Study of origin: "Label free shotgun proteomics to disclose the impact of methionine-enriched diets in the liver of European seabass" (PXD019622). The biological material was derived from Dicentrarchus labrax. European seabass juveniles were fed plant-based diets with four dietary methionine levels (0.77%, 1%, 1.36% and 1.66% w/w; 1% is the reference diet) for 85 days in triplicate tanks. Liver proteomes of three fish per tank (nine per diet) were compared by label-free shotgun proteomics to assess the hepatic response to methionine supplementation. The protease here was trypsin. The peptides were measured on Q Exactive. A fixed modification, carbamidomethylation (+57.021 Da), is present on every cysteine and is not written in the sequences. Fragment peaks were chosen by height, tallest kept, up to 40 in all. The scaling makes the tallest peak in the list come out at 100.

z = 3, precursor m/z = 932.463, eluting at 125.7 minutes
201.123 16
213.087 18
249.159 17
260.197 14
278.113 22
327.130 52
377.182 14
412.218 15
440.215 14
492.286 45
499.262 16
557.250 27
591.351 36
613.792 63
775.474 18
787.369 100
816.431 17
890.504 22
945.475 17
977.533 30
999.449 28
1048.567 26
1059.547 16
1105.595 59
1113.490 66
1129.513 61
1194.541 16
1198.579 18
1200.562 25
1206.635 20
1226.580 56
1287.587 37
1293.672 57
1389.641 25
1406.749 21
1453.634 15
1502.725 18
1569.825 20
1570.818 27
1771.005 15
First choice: RDGGISSNPDNIYLSTGASDAIVTMLK
Estimated probability: 0.99
Close rivals: nothing close
PTMs: none
Monoisotopic mass: 2794.3807 Da
Explained intensity: 76%
Residues whose order the peaks leave open: R1-I5, S6-N8, P9-D10, A21-I22, T24-M25, L26-K27
Marked peaks:
201.123 16 IS internal
213.087 18 PD internal
249.159 17 unassigned
260.197 14 y2
278.113 22 unassigned
327.130 52 NPD internal
377.182 14 unassigned
412.218 15 unassigned
440.215 14 PDNI internal
492.286 45 y4
499.262 16 b5
557.250 27 b11(2+)
591.351 36 y5
613.792 63 b12(2+)
775.474 18 y7
787.369 100 b8
816.431 17 unassigned
890.504 22 y8
945.475 17 unassigned
977.533 30 y9
999.449 28 b10
1048.567 26 y10
1059.547 16 unassigned
1105.595 59 y11
1113.490 66 b11
1129.513 61 unassigned
1194.541 16 unassigned
1198.579 18 a12
1200.562 25 unassigned
1206.635 20 y12
1226.580 56 b12
1287.587 37 unassigned
1293.672 57 y13
1389.641 25 b13
1406.749 21 y14
1453.634 15 unassigned
1502.725 18 b14
1569.825 20 y15
1570.818 27 y15 iso1
1771.005 15 unassigned